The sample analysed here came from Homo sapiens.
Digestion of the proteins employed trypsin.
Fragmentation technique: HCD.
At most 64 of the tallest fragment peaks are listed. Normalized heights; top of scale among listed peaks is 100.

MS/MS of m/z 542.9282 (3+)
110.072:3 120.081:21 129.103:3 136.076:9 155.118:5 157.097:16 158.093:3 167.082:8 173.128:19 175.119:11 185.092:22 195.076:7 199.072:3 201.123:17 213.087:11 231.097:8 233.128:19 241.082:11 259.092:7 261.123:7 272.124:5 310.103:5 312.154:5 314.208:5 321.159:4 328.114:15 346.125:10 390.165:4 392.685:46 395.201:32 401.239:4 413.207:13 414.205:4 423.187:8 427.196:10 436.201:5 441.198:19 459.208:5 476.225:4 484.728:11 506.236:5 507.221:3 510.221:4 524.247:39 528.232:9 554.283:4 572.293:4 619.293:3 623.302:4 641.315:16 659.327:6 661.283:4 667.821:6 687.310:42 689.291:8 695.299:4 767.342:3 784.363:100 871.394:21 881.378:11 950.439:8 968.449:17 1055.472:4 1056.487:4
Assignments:
175.119	y1 +R
395.201	y3 +GY
524.247	y4 +E
687.310	y5 +Y
784.363	y6 +P
392.685	y6^2+
871.394	y7 +S
436.201	y7^2+
968.449	y8 +P
484.728	y8^2+
1055.472	y9 +S
259.092	b2 +EQ[Deamidated]
346.125	b3 +S
459.208	b4 +I
572.293	b5 +L
659.327	b6 +S
158.093	y1-NH3
321.159	y2-NH3
506.236	y4-H2O
507.221	y4-NH3
767.342	y6-NH3
427.196	y7-H2O^2+
950.439	y8-H2O
241.082	b2-H2O
328.114	b3-H2O
441.198	b4-H2O
554.283	b5-H2O
231.097	a2
157.097	int(SP-CO)
167.082	int(SP-H2O)
173.128	int(SI-CO)
185.092	int(SP)
201.123	int(SI)
233.128	int(PY-CO)
261.123	int(PY)
272.124	int(SPS)
314.208	int(SIL)
390.165	int(PYE)
401.239	int(SILS)
136.076	imm. Y
Peptide call: EQ[Deamidated]SILSPSPYEGYR (near certain, 99%)
Mods: deamidation on Q2; Calculated mass: 1625.7573 Da; Mass error: +3.3 ppm; Bond coverage: 11 of 13; Species: Homo sapiens; Neutral mass: 1625.763 Da